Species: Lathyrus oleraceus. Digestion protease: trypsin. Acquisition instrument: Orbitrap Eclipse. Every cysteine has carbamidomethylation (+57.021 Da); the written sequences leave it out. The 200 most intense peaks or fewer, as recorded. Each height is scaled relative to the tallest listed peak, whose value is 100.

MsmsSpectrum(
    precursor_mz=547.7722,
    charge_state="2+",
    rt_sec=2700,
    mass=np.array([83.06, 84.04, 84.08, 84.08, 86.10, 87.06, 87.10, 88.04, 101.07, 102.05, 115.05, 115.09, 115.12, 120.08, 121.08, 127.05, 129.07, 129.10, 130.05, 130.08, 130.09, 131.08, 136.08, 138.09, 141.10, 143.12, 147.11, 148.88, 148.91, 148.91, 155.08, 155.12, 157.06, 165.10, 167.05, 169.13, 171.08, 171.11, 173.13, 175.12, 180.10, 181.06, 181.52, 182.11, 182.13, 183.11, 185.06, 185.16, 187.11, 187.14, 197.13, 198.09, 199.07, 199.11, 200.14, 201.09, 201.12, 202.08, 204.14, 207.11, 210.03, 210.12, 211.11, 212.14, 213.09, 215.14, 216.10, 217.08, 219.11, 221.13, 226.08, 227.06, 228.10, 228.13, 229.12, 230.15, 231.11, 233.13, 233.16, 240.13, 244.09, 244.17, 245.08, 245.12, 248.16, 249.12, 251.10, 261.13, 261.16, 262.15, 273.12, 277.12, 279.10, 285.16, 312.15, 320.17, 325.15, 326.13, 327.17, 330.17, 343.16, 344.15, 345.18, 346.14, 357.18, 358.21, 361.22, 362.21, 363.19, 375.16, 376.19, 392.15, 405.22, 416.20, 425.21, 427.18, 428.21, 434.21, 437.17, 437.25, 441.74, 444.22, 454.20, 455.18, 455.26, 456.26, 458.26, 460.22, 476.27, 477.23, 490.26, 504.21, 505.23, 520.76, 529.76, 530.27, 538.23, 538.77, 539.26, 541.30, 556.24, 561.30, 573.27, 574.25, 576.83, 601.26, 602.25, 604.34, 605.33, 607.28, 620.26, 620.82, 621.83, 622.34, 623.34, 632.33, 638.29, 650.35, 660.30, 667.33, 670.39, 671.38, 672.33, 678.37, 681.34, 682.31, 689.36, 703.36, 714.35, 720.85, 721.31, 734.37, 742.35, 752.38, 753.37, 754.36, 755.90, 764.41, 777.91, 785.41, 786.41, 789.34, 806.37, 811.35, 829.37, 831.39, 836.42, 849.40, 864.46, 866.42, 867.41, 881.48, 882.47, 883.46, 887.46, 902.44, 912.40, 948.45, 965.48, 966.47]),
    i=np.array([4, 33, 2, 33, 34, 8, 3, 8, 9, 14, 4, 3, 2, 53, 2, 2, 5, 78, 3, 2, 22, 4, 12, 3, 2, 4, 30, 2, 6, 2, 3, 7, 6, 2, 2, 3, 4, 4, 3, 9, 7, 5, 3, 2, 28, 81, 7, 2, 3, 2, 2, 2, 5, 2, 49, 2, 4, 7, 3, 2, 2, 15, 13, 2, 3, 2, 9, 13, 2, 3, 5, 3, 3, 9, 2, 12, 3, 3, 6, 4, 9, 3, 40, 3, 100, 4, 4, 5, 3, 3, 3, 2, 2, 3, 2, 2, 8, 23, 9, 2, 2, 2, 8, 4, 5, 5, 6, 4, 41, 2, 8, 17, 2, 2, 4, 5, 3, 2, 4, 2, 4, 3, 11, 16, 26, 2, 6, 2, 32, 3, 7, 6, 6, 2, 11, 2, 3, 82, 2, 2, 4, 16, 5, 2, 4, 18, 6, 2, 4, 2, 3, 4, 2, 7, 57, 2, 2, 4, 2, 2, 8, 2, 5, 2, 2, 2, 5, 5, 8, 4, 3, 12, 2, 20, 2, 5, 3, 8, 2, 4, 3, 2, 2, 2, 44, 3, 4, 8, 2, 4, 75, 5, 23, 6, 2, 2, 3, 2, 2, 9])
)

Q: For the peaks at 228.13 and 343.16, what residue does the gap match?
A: For a gap of 115.03, the match is aspartate (D), with residue mass 115.03.

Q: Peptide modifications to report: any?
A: Yes, the peptide carries deamidation on N7.

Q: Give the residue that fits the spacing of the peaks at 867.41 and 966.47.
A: They sit 99.06 apart, and that matches valine (V) (residue mass 99.07).

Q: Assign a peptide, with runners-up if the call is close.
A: QVDEFLN(+0.98)TK
How sure: very high, 99%

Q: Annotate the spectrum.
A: 147.11 -> y1, 248.16 -> y2, 363.19 -> y3, 476.27 -> y4, 623.34 -> y5, 752.38 -> y6, 867.41 -> y7, 434.21 -> y7(2+), 966.47 -> y8, 228.13 -> b2, 343.16 -> b3, 129.10 -> y1-H2O, 130.09 -> y1-NH3, 230.15 -> y2-H2O, 345.18 -> y3-H2O, 458.26 -> y4-H2O, 605.33 -> y5-H2O, 734.37 -> y6-H2O, 849.40 -> y7-H2O, 425.21 -> y7-H2O(2+), 210.12 -> b2-H2O, 211.11 -> b2-NH3, 325.15 -> b3-H2O, 326.13 -> b3-NH3, 454.20 -> b4-H2O, 455.18 -> b4-NH3, 601.26 -> b5-H2O, 602.25 -> b5-NH3, 714.35 -> b6-H2O, 829.37 -> b7-H2O, 101.07 -> a1, 200.14 -> a2, 538.77 -> precursor-H2O(2+), 539.26 -> precursor-NH3(2+), 199.07 -> N(+0.98)T-H2O internal, 201.12 -> LN(+0.98)-CO internal, 217.08 -> N(+0.98)T internal, 227.06 -> DE-H2O internal, 229.12 -> LN(+0.98) internal, 233.16 -> FL-CO internal, 245.08 -> DE internal, 249.12 -> EF-CO internal, 261.16 -> FL internal, 277.12 -> EF internal, 344.15 -> VDE internal, 376.19 -> FLN(+0.98) internal, 392.15 -> DEF internal, 477.23 -> FLN(+0.98)T internal, 505.23 -> DEFL internal, 84.04 -> E-H2O immonium, 84.08 -> K-NH3 immonium, 86.10 -> L/I immonium, 88.04 -> D immonium, 102.05 -> E immonium, 120.08 -> F immonium, 87.10 -> L/I immonium+i, 121.08 -> F immonium+i

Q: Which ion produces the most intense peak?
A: The signal at m/z 248.16 is annotated y2: the last 2 residues (TK), charge 1+.

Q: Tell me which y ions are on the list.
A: y1, y2, y3, y4, y5, y6, y7 and y8.

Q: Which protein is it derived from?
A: Rhodanese-like domain-containing protein 4 (KIW84_045442, A0A9D5ARR1, Pisum sativum), residues 335 to 343.

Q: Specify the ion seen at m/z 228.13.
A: For m/z 228.13, the assignment is b2: the first 2 residues (QV), charge 1+.